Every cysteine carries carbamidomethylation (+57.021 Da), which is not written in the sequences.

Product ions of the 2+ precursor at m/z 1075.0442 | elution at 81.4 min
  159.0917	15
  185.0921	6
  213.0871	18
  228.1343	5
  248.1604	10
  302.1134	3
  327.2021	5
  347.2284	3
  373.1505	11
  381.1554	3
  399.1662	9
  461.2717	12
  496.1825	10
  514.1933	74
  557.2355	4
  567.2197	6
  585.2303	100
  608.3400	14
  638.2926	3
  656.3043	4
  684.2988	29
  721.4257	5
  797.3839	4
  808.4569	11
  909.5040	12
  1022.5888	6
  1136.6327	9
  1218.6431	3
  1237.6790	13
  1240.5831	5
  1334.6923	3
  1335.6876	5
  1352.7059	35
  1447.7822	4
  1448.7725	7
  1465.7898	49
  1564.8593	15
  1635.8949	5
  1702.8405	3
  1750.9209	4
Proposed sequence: (+26)-ADWDAVIDTNLTSLFNVTK
Posterior probability: 70%
Peak labels: 248.16 y2; 347.23 y3; 461.27 y4; 608.34 y5; 721.43 y6; 808.46 y7; 909.50 y8; 1022.59 y9; 1136.63 y10; 1237.68 y11; 1352.71 y12; 1465.79 y13; 1564.86 y14; 1635.89 y15; 1750.92 y16; 213.09 b2; 399.17 b3; 514.19 b4; 585.23 b5; 684.30 b6; 797.38 b7; 1240.58 b11; 1334.69 y12-H2O; 1335.69 y12-NH3; 1447.78 y13-H2O; 1448.77 y13-NH3; 381.16 b3-H2O; 496.18 b4-H2O; 567.22 b5-H2O; 185.09 a2; 557.24 a5; 656.30 a6; 228.13 internal-NL; 302.11 internal-DW; 373.15 internal-WDA; 159.09 imm. W

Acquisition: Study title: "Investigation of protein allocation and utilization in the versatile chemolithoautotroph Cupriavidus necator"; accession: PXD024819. Sample: Cupriavidus necator H16. Sample details: strain: H16 (DSM 428); genome: GCA_000009285.2; material: whole cells; setting: chemostat steady state; medium: minimal medium, ammonium limitation (fructose carbon source); dilution rate: 0.20 per hour. Digest: trypsin. Spectra were recorded on Q Exactive HF using HCD fragmentation.